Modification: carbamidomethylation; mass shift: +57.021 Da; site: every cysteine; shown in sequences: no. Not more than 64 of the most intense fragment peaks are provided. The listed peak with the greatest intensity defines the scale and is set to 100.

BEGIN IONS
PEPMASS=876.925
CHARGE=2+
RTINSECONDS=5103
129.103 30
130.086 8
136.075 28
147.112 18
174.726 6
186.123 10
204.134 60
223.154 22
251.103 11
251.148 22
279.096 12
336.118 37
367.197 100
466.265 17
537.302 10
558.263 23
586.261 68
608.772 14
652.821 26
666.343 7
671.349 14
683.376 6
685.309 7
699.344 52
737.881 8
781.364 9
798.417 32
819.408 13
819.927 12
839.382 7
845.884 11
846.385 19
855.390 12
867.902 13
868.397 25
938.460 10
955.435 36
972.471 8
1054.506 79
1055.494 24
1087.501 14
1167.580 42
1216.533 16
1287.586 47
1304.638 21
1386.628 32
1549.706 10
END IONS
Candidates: {"DYGLHIVSSDEAVYGK": 0.99}
Modifications: none
Explained intensity: 89%
From protein: DNA polymerase I (polA, A0ABN3ZCW4)
Residues: 420-435
Precursor neutral mass: 1751.835 Da
Order not fixed by the main ion series: none
Peaks accounted for: 129.10: y1-H2O; 130.09: y1-NH3; 136.08: Imm-Y; 147.11: y1; 186.12: y2-H2O; 204.13: y2; 223.15: int LH-CO; 251.10: a2; 251.15: int LH; 279.10: b2; 336.12: b3; 367.20: y3; 466.27: y4; 537.30: y5; 558.26: a5; 586.26: b5; 608.77: b11 2+; 652.82: y12 2+; 666.34: y6; 671.35: a6; 699.34: b6; 737.88: y14 2+; 781.36: y7; 798.42: b7; 819.41: y15 2+; 868.40: y8; 955.44: y9; 972.47: b9; 1054.51: y10; 1087.50: b10; 1167.58: y11; 1216.53: b11; 1287.59: b12; 1304.64: y12; 1386.63: b13; 1549.71: b14

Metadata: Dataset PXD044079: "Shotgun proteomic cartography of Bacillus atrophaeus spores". The sample was prepared from Bacillus atrophaeus ATCC 9372. Recorded for this sample: strain: ATCC 9372; material: spores; extract: SDS-PAGE single band, trypsin digest. The proteins had been digested by trypsin. Spectrometer: Q Exactive HF.